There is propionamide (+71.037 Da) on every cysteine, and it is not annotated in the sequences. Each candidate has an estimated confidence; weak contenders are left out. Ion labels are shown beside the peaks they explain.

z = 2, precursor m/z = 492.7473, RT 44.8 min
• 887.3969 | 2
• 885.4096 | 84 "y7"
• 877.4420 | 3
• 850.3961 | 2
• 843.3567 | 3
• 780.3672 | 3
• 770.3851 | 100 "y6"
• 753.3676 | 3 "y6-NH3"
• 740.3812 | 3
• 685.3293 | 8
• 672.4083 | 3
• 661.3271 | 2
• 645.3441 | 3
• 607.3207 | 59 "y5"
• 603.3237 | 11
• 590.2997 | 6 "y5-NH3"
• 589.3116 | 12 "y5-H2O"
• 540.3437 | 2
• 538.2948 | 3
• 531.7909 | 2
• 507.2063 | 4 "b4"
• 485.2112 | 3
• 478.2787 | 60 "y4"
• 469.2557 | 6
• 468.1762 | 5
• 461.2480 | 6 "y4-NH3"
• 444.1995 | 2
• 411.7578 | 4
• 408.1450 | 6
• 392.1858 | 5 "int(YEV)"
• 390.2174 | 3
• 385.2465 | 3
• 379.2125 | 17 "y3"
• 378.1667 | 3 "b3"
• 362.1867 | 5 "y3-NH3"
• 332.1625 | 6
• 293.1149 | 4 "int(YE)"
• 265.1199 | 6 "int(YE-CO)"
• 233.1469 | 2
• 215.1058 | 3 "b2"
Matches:
1. VDYEVFGR	very high, 99%
PTMs: none
Molecular formula: C45H65N11O14
Calculated mass: 983.4712 Da
Mass error: +8.9 ppm
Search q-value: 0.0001
Neutral mass: 983.480 Da

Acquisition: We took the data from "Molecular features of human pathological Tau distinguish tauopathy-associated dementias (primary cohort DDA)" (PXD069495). The sample is from Homo sapiens. The sample: material: cerebral cortex; clinical group: Alzheimer disease; extract: sarkosyl-insoluble fraction. Cleaved with trypsin. Instrument | timsTOF Pro.